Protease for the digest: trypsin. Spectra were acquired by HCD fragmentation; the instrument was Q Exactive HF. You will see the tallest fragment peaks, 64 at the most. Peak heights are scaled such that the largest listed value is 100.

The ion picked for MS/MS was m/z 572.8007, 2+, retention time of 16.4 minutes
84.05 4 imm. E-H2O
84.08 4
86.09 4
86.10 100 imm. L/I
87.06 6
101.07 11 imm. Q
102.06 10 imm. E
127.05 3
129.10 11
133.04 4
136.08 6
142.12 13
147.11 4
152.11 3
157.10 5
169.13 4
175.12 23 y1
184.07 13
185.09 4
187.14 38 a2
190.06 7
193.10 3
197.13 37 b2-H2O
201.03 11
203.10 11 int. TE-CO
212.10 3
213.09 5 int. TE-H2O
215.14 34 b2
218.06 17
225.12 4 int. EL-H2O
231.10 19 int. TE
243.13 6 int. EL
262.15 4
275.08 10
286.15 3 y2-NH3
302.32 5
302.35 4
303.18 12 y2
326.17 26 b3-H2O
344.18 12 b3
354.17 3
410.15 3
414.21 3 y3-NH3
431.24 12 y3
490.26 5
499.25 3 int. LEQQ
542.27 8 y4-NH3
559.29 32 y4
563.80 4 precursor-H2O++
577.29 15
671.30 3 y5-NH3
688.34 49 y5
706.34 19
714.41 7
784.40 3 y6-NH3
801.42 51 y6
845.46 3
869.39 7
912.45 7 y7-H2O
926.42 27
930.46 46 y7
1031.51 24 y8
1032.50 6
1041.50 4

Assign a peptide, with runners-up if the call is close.
ITELEQQQR
P(correct): 99%

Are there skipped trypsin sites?
No missed sites.

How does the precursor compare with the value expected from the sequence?
The theoretical value, m/z 572.8015, yields a relative error of -1.4 ppm.